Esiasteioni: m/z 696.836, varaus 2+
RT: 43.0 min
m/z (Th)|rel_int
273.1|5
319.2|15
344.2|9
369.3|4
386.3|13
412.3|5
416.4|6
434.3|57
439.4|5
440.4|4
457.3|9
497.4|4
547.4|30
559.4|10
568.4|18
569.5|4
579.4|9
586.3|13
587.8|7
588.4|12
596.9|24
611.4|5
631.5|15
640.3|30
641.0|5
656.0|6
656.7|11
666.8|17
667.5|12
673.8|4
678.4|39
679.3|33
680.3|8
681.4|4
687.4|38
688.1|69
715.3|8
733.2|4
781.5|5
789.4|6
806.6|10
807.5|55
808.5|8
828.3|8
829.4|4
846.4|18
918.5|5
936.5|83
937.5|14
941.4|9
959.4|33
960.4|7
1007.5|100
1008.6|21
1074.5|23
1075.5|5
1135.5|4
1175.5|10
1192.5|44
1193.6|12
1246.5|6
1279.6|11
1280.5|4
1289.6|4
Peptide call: ISGQAEEMLDTAK
Confidence: 99%
Chemical formula: C57H97N15O23S | Stretches of unproven order: none
Identified fragments: 319.2: y3, 369.3: b4-NH3, 386.3: b4, 416.4: y4-H2O, 434.3: y4, 439.4: b5-H2O, 457.3: b5, 547.4: y5, 559.4: y10-H2O 2+, 568.4: y10 2+ or b6-H2O, 586.3: b6, 587.8: y11-H2O 2+, 596.9: y11 2+, 631.5: y12-H2O 2+, 640.3: y12 2+, 678.4: y6, 688.1: parent-H2O 2+, 715.3: b7, 789.4: y7-H2O, 807.5: y7, 808.5: y7 iso1, 846.4: b8, 918.5: y8-H2O, 936.5: y8, 937.5: y8 iso1, 941.4: b9-H2O, 959.4: b9, 960.4: b9 iso1, 1007.5: y9, 1008.6: y9 iso1, 1074.5: b10, 1075.5: b10 iso1, 1135.5: y10, 1175.5: b11, 1192.5: y11, 1193.6: y11 iso1, 1246.5: b12, 1279.6: y12, 1280.5: y12 iso1

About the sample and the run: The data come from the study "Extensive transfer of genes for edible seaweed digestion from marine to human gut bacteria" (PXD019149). Sample from Bacteroides thetaiotaomicron. Sample details: strain: 3731. The proteins underwent trypsin digestion. The mass spectrometer used was LTQ Orbitrap Classic, with CID as the fragmentation method. Fragment m/z values are accurate only to about 0.5.